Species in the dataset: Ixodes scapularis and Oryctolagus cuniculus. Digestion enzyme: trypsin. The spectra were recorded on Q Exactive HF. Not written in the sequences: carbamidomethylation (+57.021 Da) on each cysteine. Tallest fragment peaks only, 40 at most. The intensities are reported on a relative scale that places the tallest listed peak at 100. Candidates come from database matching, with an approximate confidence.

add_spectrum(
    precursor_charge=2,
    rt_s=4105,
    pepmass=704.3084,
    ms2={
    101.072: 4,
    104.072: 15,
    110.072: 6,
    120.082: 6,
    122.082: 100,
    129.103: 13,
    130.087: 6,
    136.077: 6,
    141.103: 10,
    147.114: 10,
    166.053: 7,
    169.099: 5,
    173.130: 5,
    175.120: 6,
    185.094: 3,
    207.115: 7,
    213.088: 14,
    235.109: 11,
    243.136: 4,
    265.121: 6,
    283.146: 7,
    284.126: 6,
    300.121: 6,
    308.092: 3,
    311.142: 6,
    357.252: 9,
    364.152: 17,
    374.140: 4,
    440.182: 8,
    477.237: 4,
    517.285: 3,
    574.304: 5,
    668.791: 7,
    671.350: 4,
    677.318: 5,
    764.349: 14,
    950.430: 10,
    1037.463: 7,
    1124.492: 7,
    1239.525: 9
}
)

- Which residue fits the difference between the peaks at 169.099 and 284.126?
  The gap amounts to 115.027; the matching residue is aspartate (D) at residue mass 115.027.

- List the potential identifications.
  APDSSWSCCPLK, 99%

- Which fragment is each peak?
  129.103 -> y(1)-H2O; 130.087 -> y(1)-NH3; 141.103 -> a(2); 147.114 -> y(1); 169.099 -> b(2); 284.126 -> b(3); 300.121 -> PDS internal; 357.252 -> y(3); 440.182 -> b(5)-H2O; 517.285 -> y(4); 668.791 -> y(11)^2; 677.318 -> y(5); 764.349 -> y(6); 950.430 -> y(7); 1037.463 -> y(8); 1124.492 -> y(9); 1239.525 -> y(10)

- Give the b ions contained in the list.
  b2 and b3.

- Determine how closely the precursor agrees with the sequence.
  The calculated m/z is 704.3052, so the error is +4.5 ppm.

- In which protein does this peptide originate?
  Granulin, putative (IscW_ISCW016801, B7P815, Ixodes scapularis), residues 90 to 101.

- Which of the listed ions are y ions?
  y1, y3, y4, y5, y6, y7, y8, y9, y10 and y11.